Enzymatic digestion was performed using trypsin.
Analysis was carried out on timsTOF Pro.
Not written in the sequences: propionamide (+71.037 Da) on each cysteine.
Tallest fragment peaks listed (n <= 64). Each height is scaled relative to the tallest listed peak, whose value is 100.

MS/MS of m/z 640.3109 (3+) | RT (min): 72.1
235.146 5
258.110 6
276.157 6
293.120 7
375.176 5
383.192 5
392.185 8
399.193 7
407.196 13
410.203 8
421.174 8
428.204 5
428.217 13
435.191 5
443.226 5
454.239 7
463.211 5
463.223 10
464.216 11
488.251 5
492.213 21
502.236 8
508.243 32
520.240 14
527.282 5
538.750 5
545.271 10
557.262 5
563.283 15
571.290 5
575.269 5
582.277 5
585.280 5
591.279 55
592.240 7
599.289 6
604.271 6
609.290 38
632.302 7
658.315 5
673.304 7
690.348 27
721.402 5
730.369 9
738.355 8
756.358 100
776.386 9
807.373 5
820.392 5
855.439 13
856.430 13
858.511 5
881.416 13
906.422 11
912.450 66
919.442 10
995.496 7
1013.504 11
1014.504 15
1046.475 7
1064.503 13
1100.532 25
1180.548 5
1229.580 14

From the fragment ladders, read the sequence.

The precursor ion at m/z 640.3109 carries charge 3+, so its neutral mass is 1917.911 Da.

From a start of water plus a proton (19.018), the y ions read from the C-terminal end:
y2 276.157: +257.139 = a gap, perhaps E + K, or R + T
y3 407.196: +131.039 = M
y4 508.243: +101.047 = T
y5 609.290: +101.047 = T
y6 756.358: +147.068 = F
y7 855.439: +99.081 = V
y8 912.450: +57.011 = G
y9 1013.504: +101.054 = T
y10 1100.532: +87.028 = S
y11 1229.580: +129.048 = E
MH+ minus the last y ion: 689.34 = residues not identified by this step

Here is the b series, read from the N-terminus and starting from a proton (1.007):
b(n) 492.213: +491.206 = residues not identified by this step
b(n) 591.279: +99.066 = V
b(n) 690.348: +99.069 = V
b(n) 906.422: +216.074 = a gap, perhaps D + T, or E + S
b(n) 1064.503: +158.081 = a gap, perhaps A + S, or G + T

So far the sequence reads <gap 491.206>VVESTGVFTTM<gap 257.139>, with masses in place of the unread parts.

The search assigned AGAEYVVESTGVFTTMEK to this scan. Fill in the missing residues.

491.206: AGAEY, 491.202 by calculation
257.139: EK, 257.138 by calculation
Peptide mass: 1917.903 Da (calculated).

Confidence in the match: 99%
Annotation:
* 756.358 = y(6)
* 912.450 = y(8)
* 591.279 = b(6)
* 609.290 = y(5)
* 508.243 = y(4)
* 690.348 = b(7)
* 1100.532 = y(10)
* 492.213 = b(5)
* 563.283 = a(6)
* 1229.580 = y(11)
* 855.439 = y(7)
* 407.196 = y(3)
* 428.217 = y(7)^2
* 1064.503 = b(11)
* 464.216 = a(5)
* 1013.504 = y(9)
* 906.422 = b(9)
* 463.223 = int(AEYV)
* 392.185 = int(EYV)
* 421.174 = int(GAEY)
* 738.355 = y(6)-H2O
* 1046.475 = b(11)-H2O
* 995.496 = y(9)-H2O
* 258.110 = int(GAE)
* 276.157 = y(2)